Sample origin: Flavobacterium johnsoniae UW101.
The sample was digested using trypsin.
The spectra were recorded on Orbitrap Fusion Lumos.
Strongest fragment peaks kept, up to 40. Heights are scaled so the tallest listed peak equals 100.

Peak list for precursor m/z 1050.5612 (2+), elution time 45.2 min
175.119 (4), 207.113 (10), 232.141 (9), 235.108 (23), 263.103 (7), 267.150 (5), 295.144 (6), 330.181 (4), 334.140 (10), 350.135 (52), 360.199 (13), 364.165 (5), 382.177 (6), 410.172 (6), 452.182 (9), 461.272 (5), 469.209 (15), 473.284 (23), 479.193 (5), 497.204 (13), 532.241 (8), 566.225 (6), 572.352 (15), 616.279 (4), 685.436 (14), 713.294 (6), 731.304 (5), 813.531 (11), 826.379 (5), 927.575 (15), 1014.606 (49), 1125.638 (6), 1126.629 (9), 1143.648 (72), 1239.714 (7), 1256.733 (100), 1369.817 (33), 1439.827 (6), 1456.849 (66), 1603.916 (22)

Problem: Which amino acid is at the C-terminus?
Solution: Arginine, written R.

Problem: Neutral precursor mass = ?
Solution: In daltons, 2099.108, from (m/z − 1.00728) × 2.

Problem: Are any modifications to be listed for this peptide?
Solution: No, none.

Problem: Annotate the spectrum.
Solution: 175.119 (y1+) | 207.113 (a2+) | 232.141 (y2+) | 235.108 (b2+) | 263.103 (int. DF) | 267.150 (int. FF-CO) | 295.144 (int. FF) | 334.140 (int. ADF) | 350.135 (b3+) | 360.199 (y3+) | 364.165 (int. FFS-H2O) | 382.177 (int. FFS) | 410.172 (int. DFF) | 469.209 (a4+) | 473.284 (y4+) | 479.193 (b4-H2O+) | 497.204 (b4+) | 572.352 (y5+) | 685.436 (y6+) | 713.294 (b6-H2O+) | 731.304 (b6+) | 813.531 (y7+) | 826.379 (b7-H2O+) | 927.575 (y8+) | 1014.606 (y9+) | 1125.638 (y10-H2O+) | 1126.629 (y10-NH3+) | 1143.648 (y10+) | 1239.714 (y11-NH3+) | 1256.733 (y11+) | 1369.817 (y12+) | 1439.827 (y13-NH3+) | 1456.849 (y13+) | 1603.916 (y14+)

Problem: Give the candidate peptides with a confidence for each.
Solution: YADFFSIIESNKLVIQGR [0.99]